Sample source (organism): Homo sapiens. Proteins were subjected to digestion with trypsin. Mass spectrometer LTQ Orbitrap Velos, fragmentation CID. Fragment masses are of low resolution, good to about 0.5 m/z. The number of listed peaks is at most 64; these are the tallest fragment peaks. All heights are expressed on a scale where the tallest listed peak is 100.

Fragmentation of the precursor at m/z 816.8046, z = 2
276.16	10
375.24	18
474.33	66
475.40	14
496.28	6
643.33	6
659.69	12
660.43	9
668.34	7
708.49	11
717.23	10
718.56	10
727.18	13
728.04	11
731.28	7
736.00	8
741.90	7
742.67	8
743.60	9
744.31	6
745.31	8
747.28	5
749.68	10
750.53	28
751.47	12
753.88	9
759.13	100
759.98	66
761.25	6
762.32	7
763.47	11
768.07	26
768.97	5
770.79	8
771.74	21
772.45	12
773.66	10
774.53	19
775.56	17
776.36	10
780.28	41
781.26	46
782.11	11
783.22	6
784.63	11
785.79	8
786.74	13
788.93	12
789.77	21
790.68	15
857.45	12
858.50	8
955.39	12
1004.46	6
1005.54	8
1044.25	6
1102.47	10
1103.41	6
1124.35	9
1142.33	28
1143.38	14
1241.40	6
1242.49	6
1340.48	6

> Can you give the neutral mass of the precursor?
Computed: 1631.595 Da. Method: (m/z − 1.00728) × 2.

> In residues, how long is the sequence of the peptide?
Number of residues: 13.

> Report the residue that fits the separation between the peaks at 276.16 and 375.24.
The difference is 99.08, which corresponds to valine (V), residue mass 99.07.

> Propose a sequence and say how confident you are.
QADSEM(+15.99)T(+79.97)GY(+79.97)VVTR
Posterior probability: 0.95

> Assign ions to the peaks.
y2 276.16, y3 375.24, y4 474.33, y4 isotope 475.40, y10^2 659.69, y11-H3PO4^2 668.34, y5 or y11^2 717.23, b7-H3PO4 761.25, p-H3PO4^2 768.07, y6 774.53, y7-H3PO4 857.45, y7-H3PO4 isotope 858.50, y7 955.39, y8-H3PO4 1004.46, y8 1102.47, y8 isotope 1103.41, b9-NH3 1142.33, b9-NH3 isotope 1143.38, b10-NH3 1241.40, b11-NH3 1340.48

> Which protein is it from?
Mitogen-activated protein kinase 12 (MAPK12, P53778), residues 177 to 189.

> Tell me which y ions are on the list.
y2, y3, y4, y6, y7, y8 and y10.